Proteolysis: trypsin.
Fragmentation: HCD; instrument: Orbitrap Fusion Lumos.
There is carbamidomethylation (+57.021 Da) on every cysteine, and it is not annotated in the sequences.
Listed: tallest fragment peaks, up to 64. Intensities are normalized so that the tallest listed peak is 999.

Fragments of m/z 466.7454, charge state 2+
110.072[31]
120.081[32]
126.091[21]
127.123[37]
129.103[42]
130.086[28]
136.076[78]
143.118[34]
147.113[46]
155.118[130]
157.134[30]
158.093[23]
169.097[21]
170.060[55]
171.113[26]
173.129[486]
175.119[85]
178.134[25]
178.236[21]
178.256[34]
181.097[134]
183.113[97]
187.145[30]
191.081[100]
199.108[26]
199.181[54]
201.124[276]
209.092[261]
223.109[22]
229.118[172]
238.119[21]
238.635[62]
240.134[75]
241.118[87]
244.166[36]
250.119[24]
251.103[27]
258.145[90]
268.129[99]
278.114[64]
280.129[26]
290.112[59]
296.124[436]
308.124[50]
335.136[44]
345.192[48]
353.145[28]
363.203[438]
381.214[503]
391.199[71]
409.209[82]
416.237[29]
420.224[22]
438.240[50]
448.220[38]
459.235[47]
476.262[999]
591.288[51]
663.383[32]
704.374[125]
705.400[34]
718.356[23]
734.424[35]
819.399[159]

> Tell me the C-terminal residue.
R = arginine.

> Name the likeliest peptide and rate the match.
LDLDPGFR
ID confidence: 0.99

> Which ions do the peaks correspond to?
120.081 = Imm-F; 158.093 = y1-NH3; 175.119 = y1; 201.124 = a2; 229.118 = b2; 238.635 = y4++; 459.235 = y4-NH3; 476.262 = y4; 591.288 = y5; 704.374 = y6; 819.399 = y7